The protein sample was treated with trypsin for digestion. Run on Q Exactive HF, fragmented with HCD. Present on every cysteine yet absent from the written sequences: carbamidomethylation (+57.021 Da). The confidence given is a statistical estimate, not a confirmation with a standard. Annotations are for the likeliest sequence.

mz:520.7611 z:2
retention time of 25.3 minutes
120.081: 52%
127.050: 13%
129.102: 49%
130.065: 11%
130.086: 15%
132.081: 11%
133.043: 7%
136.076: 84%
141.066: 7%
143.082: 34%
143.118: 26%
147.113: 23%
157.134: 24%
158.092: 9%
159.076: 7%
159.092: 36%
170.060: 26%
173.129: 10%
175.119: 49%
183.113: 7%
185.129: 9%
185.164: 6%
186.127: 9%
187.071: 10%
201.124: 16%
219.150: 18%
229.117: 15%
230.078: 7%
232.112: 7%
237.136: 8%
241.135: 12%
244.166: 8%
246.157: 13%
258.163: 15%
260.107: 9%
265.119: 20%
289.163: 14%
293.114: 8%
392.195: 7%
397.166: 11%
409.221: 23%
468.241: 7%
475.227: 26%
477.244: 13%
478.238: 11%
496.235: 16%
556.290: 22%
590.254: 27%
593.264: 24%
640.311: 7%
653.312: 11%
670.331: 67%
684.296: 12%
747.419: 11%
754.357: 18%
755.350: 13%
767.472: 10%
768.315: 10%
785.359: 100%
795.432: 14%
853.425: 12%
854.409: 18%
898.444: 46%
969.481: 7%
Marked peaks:
- 175.119: y1 +R
- 246.157: y2 +A
- 409.221: y3 +Y
- 556.290: y4 +F
- 670.331: y5 +N
- 785.359: y6 +D
- 898.444: y7 +L
- 969.481: y8 +A
- 143.082: b2 +AA
- 158.092: y1-NH3
- 392.195: y3-NH3
- 653.312: y5-NH3
- 157.134: internal AL-CO
- 185.129: internal AL
- 201.124: internal LD-CO
- 229.117: internal LD
- 230.078: internal DN
- 120.081: immonium F
- 136.076: immonium Y
Best candidate: AALDNFYAR
P(correct): 99%
PTMs: none | Precursor error: -1.0 ppm | Matched intensity: 48% | Stretches of unproven order: none